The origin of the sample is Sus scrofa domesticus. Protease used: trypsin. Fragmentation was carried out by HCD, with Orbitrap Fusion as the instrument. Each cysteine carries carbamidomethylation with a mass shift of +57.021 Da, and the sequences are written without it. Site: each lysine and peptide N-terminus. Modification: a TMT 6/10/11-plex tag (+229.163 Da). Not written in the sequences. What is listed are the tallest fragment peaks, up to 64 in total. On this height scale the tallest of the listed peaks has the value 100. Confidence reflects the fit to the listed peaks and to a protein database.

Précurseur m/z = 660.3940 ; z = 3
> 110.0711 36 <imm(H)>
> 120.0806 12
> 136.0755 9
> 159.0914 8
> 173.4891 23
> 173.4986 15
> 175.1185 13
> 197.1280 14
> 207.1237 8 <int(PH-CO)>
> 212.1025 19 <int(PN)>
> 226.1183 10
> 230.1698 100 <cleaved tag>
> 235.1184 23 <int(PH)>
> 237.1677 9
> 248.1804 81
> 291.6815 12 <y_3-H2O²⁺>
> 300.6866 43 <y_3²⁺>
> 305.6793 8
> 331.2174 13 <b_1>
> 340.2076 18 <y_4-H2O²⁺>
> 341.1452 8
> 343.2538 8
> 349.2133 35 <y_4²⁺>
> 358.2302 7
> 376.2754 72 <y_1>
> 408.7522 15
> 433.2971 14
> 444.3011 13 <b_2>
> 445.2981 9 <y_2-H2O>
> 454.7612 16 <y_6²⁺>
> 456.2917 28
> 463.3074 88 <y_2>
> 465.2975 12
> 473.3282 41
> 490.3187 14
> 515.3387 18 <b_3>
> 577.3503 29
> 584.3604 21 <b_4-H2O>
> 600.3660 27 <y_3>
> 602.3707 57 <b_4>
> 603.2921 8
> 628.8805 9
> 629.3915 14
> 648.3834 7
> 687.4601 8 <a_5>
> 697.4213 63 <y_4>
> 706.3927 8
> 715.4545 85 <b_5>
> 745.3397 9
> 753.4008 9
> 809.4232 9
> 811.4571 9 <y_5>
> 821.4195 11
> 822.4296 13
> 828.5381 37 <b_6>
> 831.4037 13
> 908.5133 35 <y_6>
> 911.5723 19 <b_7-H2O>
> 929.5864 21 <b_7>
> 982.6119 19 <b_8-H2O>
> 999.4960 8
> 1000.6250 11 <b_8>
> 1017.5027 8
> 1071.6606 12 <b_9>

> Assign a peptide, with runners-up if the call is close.
TIASLLTAAPNPHSK
P(correct): 99%
Alternative assignments: none